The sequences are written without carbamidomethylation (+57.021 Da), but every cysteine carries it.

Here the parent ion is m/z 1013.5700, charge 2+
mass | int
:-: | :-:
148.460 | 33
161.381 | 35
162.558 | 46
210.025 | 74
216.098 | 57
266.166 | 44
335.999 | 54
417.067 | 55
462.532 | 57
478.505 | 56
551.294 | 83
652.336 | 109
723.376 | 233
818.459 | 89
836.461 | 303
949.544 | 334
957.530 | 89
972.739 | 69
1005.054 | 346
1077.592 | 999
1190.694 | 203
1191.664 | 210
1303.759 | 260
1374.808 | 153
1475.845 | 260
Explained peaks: 551.294 = b6; 652.336 = b7; 723.376 = b8; 836.461 = b9; 949.544 = b10; 1005.054 = precursor-NH3++; 1077.592 = y9; 1303.759 = y11; 1374.808 = y12; 1475.845 = y13
Putative IDs:
#1 IATAGHTALIPLSESLYIR, probability 90%
Mods: none
Monoisotopic mass: 2025.1259 Da
Mass error: -0.2 ppm
From protein: Probable prefoldin subunit 5 (pfd-5, Q21993)
Stretches of unproven order: I1-H6, P11-R19

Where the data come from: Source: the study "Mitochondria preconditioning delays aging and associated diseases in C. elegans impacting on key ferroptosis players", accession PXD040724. Origin (species): Caenorhabditis elegans. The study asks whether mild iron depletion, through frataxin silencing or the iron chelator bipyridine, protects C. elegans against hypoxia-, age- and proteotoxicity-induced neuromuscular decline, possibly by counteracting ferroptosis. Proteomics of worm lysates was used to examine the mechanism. Proteolytic enzyme: trypsin. Spectra from Q Exactive.